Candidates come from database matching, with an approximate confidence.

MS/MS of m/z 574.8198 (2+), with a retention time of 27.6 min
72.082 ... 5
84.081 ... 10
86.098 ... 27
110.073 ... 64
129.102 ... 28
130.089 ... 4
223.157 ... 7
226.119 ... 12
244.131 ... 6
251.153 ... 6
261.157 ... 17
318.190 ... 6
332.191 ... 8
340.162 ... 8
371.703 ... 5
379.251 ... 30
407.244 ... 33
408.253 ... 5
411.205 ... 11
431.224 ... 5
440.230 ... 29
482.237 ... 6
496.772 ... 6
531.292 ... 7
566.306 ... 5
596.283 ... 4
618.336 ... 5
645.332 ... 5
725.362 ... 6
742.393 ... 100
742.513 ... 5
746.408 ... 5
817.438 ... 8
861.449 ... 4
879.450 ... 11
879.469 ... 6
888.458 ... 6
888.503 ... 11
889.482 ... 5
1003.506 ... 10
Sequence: GVIHPNQAANK
Probability: 0.99
Modifications: none; Bond coverage: 8 of 10; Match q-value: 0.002; Protein: Small ribosomal subunit protein bS20 (rpsT, A0R102); Measured neutral mass: 1147.625 Da; Residues the ladder does not order: G1-V2, N10-K11
Fragment assignments:
| m/z | ion |
|---|---|
| 261.157 | y2 |
| 332.191 | y3 |
| 531.292 | y5 |
| 645.332 | y6 |
| 742.393 | y7 |
| 371.703 | y7^2+ |
| 879.450 | y8 |
| 440.230 | y8^2+ |
| 496.772 | y9^2+ |
| 407.244 | b4 |
| 618.336 | b6 |
| 746.408 | b7 |
| 817.438 | b8 |
| 888.458 | b9 |
| 130.089 | y1-NH3 |
| 244.131 | y2-NH3 |
| 725.362 | y7-NH3 |
| 129.102 | a2 |
| 379.251 | a4 |
| 566.306 | precursor-NH3^2+ |
| 223.157 | internal IH-CO |
| 251.153 | internal IH |
| 340.162 | internal PNQ |
| 411.205 | internal PNQA |
| 482.237 | internal PNQAA |
| 596.283 | internal PNQAAN |
| 72.082 | V immonium |
| 84.081 | K-NH3 immonium |
| 86.098 | L/I immonium |
| 110.073 | H immonium |

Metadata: Organism of origin: Mycolicibacterium smegmatis MKD8. Enzyme used for proteolysis: trypsin. What were the spectra measured on? Synapt XS.